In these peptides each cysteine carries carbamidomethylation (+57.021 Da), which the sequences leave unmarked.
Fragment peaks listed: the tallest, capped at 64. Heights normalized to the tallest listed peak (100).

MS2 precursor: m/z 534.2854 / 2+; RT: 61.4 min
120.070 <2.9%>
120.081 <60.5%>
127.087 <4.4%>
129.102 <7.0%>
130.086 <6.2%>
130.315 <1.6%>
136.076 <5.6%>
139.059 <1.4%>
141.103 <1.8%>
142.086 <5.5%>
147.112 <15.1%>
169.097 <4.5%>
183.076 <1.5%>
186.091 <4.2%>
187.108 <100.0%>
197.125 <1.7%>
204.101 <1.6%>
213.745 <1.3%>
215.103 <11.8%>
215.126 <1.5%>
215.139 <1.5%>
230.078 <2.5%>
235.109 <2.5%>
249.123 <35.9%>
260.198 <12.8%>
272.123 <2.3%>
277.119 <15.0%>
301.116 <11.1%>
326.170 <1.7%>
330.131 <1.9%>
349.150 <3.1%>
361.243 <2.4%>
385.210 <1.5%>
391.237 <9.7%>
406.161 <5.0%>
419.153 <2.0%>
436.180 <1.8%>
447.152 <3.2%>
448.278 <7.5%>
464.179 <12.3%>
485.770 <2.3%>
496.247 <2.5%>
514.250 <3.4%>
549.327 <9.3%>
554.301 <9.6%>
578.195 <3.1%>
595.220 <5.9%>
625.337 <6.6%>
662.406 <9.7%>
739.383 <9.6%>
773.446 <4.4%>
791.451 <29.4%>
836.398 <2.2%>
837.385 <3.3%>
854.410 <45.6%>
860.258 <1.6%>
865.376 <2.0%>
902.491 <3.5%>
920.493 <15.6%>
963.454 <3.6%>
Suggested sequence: FEELTSTLK
Confidence: firm, 99%
Modifications: none; Chemical formula: C48H78N10O17; Share of listed intensity explained: 44%; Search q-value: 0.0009; Protein: Eukaryotic translation initiation factor 3 subunit L (RvY_05186-1, A0A1D1V364); Protein positions: 617-625; Organism: Ramazzottius varieornatus; Observed mass: 1066.556 Da; Stretches of unproven order: none
Peak assignments: y(1)+ (147.112); y(2)+ (260.198); y(3)+ (361.243); y(4)+ (448.278); y(5)+ (549.327); y(6)+ (662.406); y(7)+ (791.451); y(8)+ (920.493); b(2)+ (277.119); b(3)+ (406.161); y(1)-H2O+ (129.102); y(1)-NH3+ (130.086); y(7)-H2O+ (773.446); y(8)-H2O+ (902.491); a(2)+ (249.123); internal LT (215.139); imm(F) (120.081)
Probably co-isolated: DVDNAYMIK/2 at m/z 534.76, with b(2)+ (215.103); b(3)+ (330.131); y(3)+ (391.237); y(4)+ (554.301); y(5)+ (625.337); y(6)+ (739.383); y(7)+ (854.410)

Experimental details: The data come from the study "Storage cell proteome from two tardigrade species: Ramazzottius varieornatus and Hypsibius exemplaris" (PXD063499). Species in the dataset: Ramazzottius varieornatus and Hypsibius exemplaris. Conditions of this sample: material: storage cells; treatment: starved 48 h. Proteins were subjected to digestion with trypsin. Note that the data were acquired on Orbitrap Exploris 480 with HCD fragmentation.